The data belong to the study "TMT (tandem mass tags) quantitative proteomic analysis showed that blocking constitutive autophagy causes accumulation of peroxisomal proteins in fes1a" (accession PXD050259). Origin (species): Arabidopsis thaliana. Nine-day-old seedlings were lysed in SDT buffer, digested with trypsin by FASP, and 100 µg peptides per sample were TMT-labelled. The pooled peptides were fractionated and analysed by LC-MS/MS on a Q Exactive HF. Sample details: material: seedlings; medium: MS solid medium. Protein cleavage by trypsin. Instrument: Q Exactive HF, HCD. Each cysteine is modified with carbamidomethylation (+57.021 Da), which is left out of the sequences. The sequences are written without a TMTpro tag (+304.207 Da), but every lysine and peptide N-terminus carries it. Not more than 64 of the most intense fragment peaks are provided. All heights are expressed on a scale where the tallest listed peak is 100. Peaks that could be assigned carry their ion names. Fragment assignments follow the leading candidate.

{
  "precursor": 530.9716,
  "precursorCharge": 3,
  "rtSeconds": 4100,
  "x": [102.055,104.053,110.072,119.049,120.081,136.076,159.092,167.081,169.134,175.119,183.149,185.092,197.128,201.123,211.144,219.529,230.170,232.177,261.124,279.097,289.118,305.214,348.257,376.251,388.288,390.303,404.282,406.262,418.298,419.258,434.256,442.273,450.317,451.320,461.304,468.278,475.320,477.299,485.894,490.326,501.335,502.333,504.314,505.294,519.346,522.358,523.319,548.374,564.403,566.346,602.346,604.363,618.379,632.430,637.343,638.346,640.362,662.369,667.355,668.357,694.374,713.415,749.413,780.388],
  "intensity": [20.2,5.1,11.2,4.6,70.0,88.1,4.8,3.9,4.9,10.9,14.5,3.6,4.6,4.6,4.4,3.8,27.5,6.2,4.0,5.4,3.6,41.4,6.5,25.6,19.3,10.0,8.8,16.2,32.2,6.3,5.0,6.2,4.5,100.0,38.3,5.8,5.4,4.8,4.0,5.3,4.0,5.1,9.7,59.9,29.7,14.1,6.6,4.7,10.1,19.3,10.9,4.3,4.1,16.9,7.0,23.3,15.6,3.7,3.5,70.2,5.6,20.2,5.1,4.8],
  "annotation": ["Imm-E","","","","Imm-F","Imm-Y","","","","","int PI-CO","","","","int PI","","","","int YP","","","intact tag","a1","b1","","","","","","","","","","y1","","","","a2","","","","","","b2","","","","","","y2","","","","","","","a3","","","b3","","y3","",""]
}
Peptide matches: {"AEYPIFDK": "98%"}
Modifications: only the fixed ones; Measured neutral mass: 1589.893 Da